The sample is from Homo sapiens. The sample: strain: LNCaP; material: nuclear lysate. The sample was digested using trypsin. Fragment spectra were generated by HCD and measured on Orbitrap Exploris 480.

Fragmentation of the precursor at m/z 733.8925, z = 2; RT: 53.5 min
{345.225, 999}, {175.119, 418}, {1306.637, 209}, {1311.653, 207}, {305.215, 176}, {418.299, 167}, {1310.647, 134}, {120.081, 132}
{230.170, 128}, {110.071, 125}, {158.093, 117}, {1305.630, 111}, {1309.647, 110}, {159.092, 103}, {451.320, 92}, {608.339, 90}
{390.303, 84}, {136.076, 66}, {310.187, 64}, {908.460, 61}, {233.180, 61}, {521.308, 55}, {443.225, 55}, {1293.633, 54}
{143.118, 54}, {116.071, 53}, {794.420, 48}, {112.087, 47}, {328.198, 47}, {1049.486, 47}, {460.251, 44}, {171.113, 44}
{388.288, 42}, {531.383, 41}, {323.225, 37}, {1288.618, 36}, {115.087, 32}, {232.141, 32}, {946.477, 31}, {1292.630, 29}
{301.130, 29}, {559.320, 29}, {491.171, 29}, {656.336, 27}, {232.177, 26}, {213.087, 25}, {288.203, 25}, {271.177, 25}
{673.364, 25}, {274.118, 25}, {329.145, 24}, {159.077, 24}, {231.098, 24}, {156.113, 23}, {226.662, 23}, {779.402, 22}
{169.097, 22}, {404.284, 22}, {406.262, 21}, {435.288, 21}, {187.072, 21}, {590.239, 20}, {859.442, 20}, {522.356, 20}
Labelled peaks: y_1 = 175.12; y_2 = 288.20; y_3 = 345.23; y_4 = 460.25; y_5 = 559.32; y_6 = 673.36; y_7 = 859.44; y_8 = 946.48; y_9 = 1049.49; b_1 = 418.30; b_2 = 521.31; b_3 = 608.34; b_4 = 794.42; b_5 = 908.46; y_1-NH3 = 158.09; y_2-NH3 = 271.18; y_3-NH3 = 328.20; y_4-NH3 = 443.23; y_6-NH3 = 656.34; a_1 = 390.30; internal GL-CO = 143.12; internal GL = 171.11; internal SW = 274.12; internal WN = 301.13; internal NVD = 329.15; internal CSWN = 491.17; imm(R-NH3) = 112.09; imm(W) = 159.09; tag ion = 305.22
ID: [TMTpro]-ICSWNVDGLR, probability 99%
Modified residues: a TMTpro tag on the N-terminus
Calculated mass: 1465.7672 Da
Share of listed intensity explained: 58%
Cleavages seen: 9 of 9
Protein's organism: Homo sapiens
Neutral mass: 1465.770 Da
Order taken from the database: none